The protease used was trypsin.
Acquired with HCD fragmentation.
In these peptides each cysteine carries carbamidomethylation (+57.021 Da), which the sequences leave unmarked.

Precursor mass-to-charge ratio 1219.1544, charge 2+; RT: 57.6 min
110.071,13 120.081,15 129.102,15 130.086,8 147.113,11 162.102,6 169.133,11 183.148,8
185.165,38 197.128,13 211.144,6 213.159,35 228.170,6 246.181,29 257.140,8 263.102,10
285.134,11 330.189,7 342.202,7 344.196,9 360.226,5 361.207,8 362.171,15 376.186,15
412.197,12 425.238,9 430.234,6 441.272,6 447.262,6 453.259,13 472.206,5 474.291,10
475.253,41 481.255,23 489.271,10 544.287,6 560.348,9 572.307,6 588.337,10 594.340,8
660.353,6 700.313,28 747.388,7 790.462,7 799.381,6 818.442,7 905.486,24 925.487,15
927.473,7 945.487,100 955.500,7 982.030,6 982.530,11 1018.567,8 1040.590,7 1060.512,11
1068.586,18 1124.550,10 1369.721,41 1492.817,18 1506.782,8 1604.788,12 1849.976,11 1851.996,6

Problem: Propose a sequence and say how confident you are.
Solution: LVFDIPVFHPLVDPTSGELDVK, probability 99%

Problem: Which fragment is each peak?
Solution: 147.113 y1, 246.181 y2, 361.207 y3, 474.291 y4, 660.353 y6, 747.388 y7, 945.487 y9, 1060.512 y10, 1369.721 y13, 1506.782 y14, 1849.976 y17, 925.487 y17^2, 982.030 y18^2, 213.159 b2, 360.226 b3, 475.253 b4, 588.337 b5, 1068.586 b9, 1492.817 b13, 129.102 y1-H2O, 130.086 y1-NH3, 228.170 y2-H2O, 927.473 y9-H2O, 185.165 a2, 447.262 a4, 1040.590 a9, 169.133 internal PV-CO, 183.148 internal IP-CO, 197.128 internal PV, 211.144 internal IP, 257.140 internal FH-CO, 263.102 internal FD, 285.134 internal FH, 344.196 internal PVF, 362.171 internal VFD, 376.186 internal FDI, 425.238 internal DIPV, 472.206 internal PTSGE, 481.255 internal PVFH, 110.071 imm(H), 120.081 imm(F), 982.530 y18^2 13C

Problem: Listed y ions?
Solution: y1, y2, y3, y4, y6, y7, y9, y10, y13, y14, y17 and y18.